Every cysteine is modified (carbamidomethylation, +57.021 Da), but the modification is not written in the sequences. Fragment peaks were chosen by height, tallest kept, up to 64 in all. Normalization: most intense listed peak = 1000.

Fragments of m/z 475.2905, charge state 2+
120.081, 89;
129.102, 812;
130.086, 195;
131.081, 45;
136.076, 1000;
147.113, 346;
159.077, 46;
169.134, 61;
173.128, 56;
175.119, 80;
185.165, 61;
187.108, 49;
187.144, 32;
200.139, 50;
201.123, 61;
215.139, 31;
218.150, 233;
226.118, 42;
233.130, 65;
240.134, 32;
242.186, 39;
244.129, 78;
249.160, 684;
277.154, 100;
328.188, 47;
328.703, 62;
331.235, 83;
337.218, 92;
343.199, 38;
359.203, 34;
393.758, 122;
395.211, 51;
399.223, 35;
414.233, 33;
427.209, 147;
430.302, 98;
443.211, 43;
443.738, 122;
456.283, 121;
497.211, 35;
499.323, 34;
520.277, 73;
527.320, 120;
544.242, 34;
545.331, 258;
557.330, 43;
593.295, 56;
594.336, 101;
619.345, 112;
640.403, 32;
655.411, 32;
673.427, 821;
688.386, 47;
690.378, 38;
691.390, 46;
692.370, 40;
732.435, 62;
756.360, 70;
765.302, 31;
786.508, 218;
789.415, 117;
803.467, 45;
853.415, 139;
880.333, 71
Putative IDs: {"YLKDVIAK": "99%"}
Molecular formula: C45H76N10O12
Explained intensity: 75%
Bond coverage: 7 of 7
Measured neutral mass: 948.566 Da
Annotation:
147.113: y1
218.150: y2
331.235: y3
430.302: y4
545.331: y5
673.427: y6
337.218: y6(2+)
786.508: y7
393.758: y7(2+)
277.154: b2
520.277: b4
619.345: b5
732.435: b6
803.467: b7
129.102: y1-18
130.086: y1-17
200.139: y2-18
201.123: y2-17
527.320: y5-18
655.411: y6-18
328.703: y6-17(2+)
249.160: a2
242.186: LK internal
244.129: KD internal
328.188: DVI internal
343.199: KDV internal
399.223: DVIA internal
456.283: LKDV internal
136.076: Y immonium

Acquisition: The proteins had been digested by trypsin. The fragmentation method was HCD.